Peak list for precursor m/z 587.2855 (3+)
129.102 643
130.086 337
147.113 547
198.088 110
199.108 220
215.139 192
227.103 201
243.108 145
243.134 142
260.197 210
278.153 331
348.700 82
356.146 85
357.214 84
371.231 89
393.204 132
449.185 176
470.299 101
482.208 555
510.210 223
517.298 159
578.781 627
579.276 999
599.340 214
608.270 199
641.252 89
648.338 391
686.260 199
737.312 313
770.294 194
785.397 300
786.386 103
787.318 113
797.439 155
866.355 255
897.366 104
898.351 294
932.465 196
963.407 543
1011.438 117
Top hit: LEKVEPTPEESQDMK - 99%
Molecular formula: C74H122N18O29S | Monoisotopic mass: 1758.8346 Da | Backbone bonds with an ion: 11 of 14 | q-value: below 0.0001 | Taxon: Mus musculus | Precursor neutral mass: 1758.835 Da
Peak labels:
129.102 643 y1-H2O
130.086 337 y1-NH3
147.113 547 y1
198.088 110 unassigned
199.108 220 unassigned
215.139 192 a2
227.103 201 unassigned
243.108 145 unassigned
243.134 142 b2
260.197 210 unassigned
278.153 331 y2
348.700 82 b6(2+)
356.146 85 internal PEE
357.214 84 internal EKV
371.231 89 b3
393.204 132 unassigned
449.185 176 unassigned
470.299 101 b4
482.208 555 y8(2+)
510.210 223 unassigned
517.298 159 unassigned
578.781 627 unassigned
579.276 999 unassigned
599.340 214 b5
608.270 199 y5
641.252 89 unassigned
648.338 391 unassigned
686.260 199 internal PEESQD
737.312 313 y6
770.294 194 unassigned
785.397 300 unassigned
786.386 103 unassigned
787.318 113 unassigned
797.439 155 b7
866.355 255 y7
897.366 104 unassigned
898.351 294 unassigned
932.465 196 unassigned
963.407 543 y8
1011.438 117 unassigned
Apparently also in the isolation window: QNFHMEQLK (2+), giving b2 at 243.108, y2 at 260.197, y4 at 517.298, y5 at 648.338, y6 at 785.397, b6 at 787.318, y7 at 932.465

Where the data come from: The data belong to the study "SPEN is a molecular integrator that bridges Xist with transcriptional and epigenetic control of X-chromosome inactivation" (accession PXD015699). The sample was prepared from Mus musculus. Experimental condition: material: nuclear extract; extract: GFP-trap immunoprecipitate. Proteins were cut into peptides with trypsin. Data were collected with HCD fragmentation on Q Exactive HF-X.